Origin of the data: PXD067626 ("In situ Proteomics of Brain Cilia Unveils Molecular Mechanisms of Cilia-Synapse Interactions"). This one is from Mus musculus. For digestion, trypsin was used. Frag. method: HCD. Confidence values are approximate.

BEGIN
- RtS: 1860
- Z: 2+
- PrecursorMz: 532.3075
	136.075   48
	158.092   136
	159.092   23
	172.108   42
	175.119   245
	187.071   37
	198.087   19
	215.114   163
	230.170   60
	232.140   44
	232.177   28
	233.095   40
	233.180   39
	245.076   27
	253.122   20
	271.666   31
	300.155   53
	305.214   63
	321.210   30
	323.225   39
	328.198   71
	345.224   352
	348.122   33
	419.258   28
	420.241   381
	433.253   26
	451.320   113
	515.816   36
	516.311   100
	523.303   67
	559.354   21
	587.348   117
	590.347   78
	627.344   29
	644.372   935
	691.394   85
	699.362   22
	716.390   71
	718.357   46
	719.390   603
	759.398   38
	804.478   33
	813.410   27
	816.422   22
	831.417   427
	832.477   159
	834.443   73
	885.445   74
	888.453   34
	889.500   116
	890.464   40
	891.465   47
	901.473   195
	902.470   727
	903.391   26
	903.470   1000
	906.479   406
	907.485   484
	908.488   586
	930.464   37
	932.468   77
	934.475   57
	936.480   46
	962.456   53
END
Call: (tmtpro)-DLGEIGR
Confidence: good
Alternatives: none
PTMs: a TMTpro tag on the N-terminus | Calculated monoisotopic mass: 1062.5994 Da | Mass error: +1.0 ppm | Matched intensity: 39% | Cleavages seen: 5 of 6 | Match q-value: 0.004 | Protein's organism: Mus musculus | Measured neutral mass: 1062.600 Da | Order not fixed by the main ion series: L2-G3
What each peak is: y6 644.37 | b4 719.39 | b1 420.24 | y3 345.22 | y1 175.12 | y2-NH3 215.11 | b5 832.48 | y1-NH3 158.09 | b6 889.50 | a4 691.39 | b3 590.35 | y3-NH3 328.20 | precursor-H2O²⁺ 523.30 | cleaved tag 305.21 | internal LGE 300.16 | y2 232.14 | a5 804.48 | y6-NH3 627.34